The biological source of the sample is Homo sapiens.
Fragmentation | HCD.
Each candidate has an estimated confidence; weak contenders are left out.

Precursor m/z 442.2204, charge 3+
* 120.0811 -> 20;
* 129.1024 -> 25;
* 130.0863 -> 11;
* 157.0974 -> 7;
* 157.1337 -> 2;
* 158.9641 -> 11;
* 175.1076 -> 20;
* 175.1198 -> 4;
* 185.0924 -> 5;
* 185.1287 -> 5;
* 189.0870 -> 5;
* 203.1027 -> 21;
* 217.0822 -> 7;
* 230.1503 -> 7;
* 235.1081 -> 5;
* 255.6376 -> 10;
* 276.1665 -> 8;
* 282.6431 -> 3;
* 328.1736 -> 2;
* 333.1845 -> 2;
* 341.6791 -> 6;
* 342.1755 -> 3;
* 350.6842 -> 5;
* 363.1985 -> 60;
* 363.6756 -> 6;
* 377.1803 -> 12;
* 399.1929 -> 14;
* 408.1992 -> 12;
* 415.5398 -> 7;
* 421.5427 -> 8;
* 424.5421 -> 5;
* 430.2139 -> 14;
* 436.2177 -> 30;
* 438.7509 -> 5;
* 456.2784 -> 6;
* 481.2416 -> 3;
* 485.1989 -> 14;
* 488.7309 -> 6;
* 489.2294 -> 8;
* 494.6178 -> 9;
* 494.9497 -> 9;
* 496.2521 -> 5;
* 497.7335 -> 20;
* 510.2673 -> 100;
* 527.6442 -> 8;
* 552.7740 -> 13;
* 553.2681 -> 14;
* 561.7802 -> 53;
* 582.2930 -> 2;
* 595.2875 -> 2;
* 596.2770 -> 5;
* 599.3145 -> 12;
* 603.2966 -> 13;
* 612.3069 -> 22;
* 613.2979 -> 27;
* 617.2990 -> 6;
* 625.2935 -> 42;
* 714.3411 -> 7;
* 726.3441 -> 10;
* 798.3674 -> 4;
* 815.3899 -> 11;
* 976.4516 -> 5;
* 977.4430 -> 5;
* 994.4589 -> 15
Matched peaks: y1 +R (175.12) | y2 +T (276.17) | y3 +S (363.20) | y4 +F (510.27) | y4++ (255.64) | y5 +D (625.29) | y6 +T (726.34) | y6++ (363.68) | y9 +PGN (994.46) | y9++ (497.73) | y10++ +K (561.78) | y11++ +T (612.31) | b2 +TT (203.10) | b6 (599.31) | b7++ +T (350.68) | b8 +D (815.39) | b8++ (408.20) | y9-H2O (976.45) | y9-H2O++ (488.73) | y10-H2O++ (552.77) | y10-NH3++ (553.27) | y11-H2O++ (603.30) | b2-H2O (185.09) | b3-H2O++ (157.10) | b6-NH3 (582.29) | b7-H2O++ (341.68) | b7-NH3++ (342.18) | b8-NH3 (798.37) | b8-H2O++ (399.19) | a2 (175.11) | p-H2O+++ (436.22) | int. ST (189.09) | int. TD (217.08) | int. TK (230.15) | int. FS (235.11) | int. PGNTD (485.20) | immonium F (120.08)
Proposed peptides:
1. TTKPGNTDFSTR [0.99]
Calculated monoisotopic mass: 1323.6419 Da; Mass error: -1.9 ppm; Share of listed intensity explained: 74%; Cleavages seen: 9 of 11; Protein match: Signal-regulatory protein delta (SIRPD, Q9H106); Protein positions: 92-103; Organism: Homo sapiens